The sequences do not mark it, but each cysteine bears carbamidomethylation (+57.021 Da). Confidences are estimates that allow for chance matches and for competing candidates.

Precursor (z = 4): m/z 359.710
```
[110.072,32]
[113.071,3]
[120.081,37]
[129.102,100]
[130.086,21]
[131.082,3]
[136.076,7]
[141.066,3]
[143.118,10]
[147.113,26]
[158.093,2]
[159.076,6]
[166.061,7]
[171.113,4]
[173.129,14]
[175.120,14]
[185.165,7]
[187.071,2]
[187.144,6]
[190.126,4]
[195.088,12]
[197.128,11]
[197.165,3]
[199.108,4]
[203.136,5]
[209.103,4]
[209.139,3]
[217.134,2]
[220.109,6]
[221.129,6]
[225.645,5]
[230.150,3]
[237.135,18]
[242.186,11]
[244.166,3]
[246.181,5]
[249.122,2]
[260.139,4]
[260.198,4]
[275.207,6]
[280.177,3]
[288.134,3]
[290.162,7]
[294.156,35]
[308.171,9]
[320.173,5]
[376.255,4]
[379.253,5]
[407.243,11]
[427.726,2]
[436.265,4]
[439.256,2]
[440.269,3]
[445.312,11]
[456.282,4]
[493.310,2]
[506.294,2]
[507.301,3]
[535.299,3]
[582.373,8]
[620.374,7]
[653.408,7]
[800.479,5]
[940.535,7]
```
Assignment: VHGLAGTFAHGLKK [0.99]
Mods: none
Calculated mass: 1434.8096 Da
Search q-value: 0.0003
Protein: Glycine cleavage system P protein (LOC100845191, I1HQW3)
Protein positions: 423-436
Protein's organism: Brachypodium distachyon
Observed mass: 1434.811 Da
Ions assigned:
147.113  y1
275.207  y2
445.312  y4
582.373  y5
653.408  y6
800.479  y7
237.135  b2
294.156  b3
407.243  b4
535.299  b6
427.726  b9^2
129.102  y1-H2O
130.086  y1-NH3
940.535  y9-H2O
506.294  y10-H2O^2
209.139  a2
507.301  a6
131.082  internal-GT-CO
141.066  internal-GT-H2O
143.118  internal-GL-CO
159.076  internal-GT
171.113  internal-GL
195.088  internal-HG
209.103  internal-AH
221.129  internal-TF-CO
242.186  internal-LK
249.122  internal-TF
308.171  internal-HGL
436.265  internal-HGLK
110.072  H immonium
120.081  F immonium

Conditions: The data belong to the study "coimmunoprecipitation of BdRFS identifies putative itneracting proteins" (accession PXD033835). The sample is from Brachypodium distachyon. The sample: material: leaf; health: healthy; extract: co-immunoprecipitation eluate, in-gel trypsin digest. The proteins underwent trypsin digestion. MS/MS acquired on Q Exactive HF. Fragment m/z values are singly charged equivalents where a charge could be assigned, and as recorded otherwise.